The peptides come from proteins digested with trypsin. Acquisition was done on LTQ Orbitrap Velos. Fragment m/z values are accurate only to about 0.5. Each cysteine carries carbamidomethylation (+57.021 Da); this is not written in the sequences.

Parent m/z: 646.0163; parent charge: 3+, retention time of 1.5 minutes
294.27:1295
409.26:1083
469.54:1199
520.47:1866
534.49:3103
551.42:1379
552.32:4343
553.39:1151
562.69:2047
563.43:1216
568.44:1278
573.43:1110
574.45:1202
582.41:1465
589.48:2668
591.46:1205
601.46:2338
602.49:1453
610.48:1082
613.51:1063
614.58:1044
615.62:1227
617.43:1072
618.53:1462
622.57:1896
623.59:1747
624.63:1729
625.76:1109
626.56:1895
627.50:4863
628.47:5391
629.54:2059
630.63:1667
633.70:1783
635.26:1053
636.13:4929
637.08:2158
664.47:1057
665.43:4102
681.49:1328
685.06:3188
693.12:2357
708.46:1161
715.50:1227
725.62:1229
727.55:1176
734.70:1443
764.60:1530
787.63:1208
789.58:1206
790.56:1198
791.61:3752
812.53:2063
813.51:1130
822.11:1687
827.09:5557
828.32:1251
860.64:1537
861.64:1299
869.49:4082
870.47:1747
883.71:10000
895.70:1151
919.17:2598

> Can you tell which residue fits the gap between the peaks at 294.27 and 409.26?
The distance between the peaks is 114.99, which fits the residue mass of aspartate (D), 115.03.

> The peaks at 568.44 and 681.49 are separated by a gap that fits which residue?
A difference of 113.05 is observed; it matches leucine or isoleucine (L/I), residue mass 113.08.

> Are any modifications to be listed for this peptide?
Affirmative: methylation on E14.

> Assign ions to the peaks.
- 294.27: y2
- 409.26: y3
- 552.32: y4
- 665.43: y5
- 812.53: y6
- 869.49: y7
- 628.47: y10(2+)
- 685.06: y11(2+)
- 734.70: y12(2+)
- 791.61: y13(2+)
- 827.09: y14(2+)
- 883.71: y15(2+)
- 919.17: y16(2+)
- 568.44: b6
- 681.49: b7
- 534.49: b10(2+)
- 636.13: b12(2+)
- 693.12: b13(2+)
- 764.60: b14(2+)
- 822.11: b15(2+)
- 895.70: b16(2+)
- 551.42: b6-17
- 664.47: b7-17
- 627.50: b12-18(2+)
- 553.39: y4 iso1
- 813.51: y6 iso1
- 870.47: y7 iso1

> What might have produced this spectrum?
{"VAIANVLKEEGFIE[+14.0157]DFK": "90%"}